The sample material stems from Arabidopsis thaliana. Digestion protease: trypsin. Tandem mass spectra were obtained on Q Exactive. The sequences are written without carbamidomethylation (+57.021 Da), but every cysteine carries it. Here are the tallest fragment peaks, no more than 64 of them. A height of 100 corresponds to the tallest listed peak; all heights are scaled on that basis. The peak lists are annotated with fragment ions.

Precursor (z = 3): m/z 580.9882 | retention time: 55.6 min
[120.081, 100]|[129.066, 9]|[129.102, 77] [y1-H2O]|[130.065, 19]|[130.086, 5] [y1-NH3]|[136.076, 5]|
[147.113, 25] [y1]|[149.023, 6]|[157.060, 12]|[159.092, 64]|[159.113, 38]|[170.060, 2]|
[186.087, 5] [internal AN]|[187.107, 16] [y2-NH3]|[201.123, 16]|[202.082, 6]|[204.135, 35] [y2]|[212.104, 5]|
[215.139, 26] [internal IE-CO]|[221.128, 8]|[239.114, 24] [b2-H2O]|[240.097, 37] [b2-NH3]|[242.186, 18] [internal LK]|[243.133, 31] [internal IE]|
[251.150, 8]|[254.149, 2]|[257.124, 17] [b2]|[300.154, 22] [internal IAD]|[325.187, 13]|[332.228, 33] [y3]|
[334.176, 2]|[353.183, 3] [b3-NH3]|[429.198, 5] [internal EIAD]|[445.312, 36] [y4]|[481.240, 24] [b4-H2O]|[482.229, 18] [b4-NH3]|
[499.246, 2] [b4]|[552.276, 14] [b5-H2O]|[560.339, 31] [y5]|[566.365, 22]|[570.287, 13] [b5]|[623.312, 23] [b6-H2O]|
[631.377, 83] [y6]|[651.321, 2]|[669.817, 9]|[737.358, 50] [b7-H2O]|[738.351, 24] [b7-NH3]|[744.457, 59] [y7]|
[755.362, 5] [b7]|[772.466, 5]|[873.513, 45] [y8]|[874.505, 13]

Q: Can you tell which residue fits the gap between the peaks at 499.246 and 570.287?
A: The gap equals 71.041 and corresponds to alanine (A), which has a residue mass of 71.037.

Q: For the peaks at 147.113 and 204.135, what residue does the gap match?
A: Gap 57.022: glycine (G), residue mass 57.021.

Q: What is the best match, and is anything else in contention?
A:
1) QQIEAANLEIADLKGK (99%)

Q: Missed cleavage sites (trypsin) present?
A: The missed-cleavage count is 1, with no cut after K14.

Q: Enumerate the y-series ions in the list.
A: y1, y2, y3, y4, y5, y6, y7 and y8.

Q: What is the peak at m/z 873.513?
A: Ion: y8. m/z: 873.513. Corresponds to the last 8 residues (EIADLKGK), charge 1+.

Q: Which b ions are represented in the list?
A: b2, b4, b5 and b7.